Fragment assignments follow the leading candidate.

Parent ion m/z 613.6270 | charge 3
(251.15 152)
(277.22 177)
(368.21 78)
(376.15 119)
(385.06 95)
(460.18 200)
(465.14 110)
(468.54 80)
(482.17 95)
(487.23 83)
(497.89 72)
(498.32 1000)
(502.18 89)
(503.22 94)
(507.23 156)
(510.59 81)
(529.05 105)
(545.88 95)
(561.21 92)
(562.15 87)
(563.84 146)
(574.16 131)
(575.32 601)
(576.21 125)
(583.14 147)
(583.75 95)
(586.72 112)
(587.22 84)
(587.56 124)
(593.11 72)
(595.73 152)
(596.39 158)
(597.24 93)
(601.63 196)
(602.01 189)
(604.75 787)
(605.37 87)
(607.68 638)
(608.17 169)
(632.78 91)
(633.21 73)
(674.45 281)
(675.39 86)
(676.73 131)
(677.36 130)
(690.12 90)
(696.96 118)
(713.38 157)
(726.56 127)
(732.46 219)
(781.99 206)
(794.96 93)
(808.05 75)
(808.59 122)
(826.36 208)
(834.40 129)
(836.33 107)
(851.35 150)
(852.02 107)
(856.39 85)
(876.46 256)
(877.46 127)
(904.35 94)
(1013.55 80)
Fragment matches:
| m/z | ion |
|---|---|
| 732.46 | y7 |
| 876.46 | y9 +GS |
| 1013.55 | y10 +H |
| 507.23 | y10²⁺ |
| 563.84 | y11²⁺ +L |
| 726.56 | y14²⁺ +VPE |
| 808.05 | y15²⁺ +Y |
| 851.35 | y16²⁺ +S |
| 487.23 | b4 |
| 713.38 | b6 +PE |
| 826.36 | b7 +L |
| 583.14 | b11²⁺ |
| 633.21 | b12²⁺ +T |
| 498.32 | y10-H2O²⁺ |
| 574.16 | y5 or b11-H2O²⁺ |
| 607.68 | precursor-H2O³⁺ |
| 877.46 | y9 13C |
Sequences that fit:
1) HSYVPELHGSGTTNPSR (prob. 0.99)
Mods: none; Molecular formula: C78H119N25O27; Calculated mass: 1837.8707 Da; Mass error: -6.3 ppm; Intensity explained: 36%; Bond coverage: 10 of 16; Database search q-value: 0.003; Source protein: PBP domain-containing protein (AB1Y20_002553, A0AB34J9D1); Protein positions: 18-34; Species: Prymnesium parvum; Measured neutral mass: 1837.859 Da; Specificity: one end was not made by the enzyme

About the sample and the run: Sample source (organism): Prymnesium parvum. Conditions of this sample: strain: 12B1; material: lyophilized cell pellet; extract: tryptic peptides (urea/SDS lysate). Proteolysis was carried out with trypsin. Precursors were fragmented using CID; instrument: Orbitrap Fusion. Fragment tolerance: 0.5 m/z.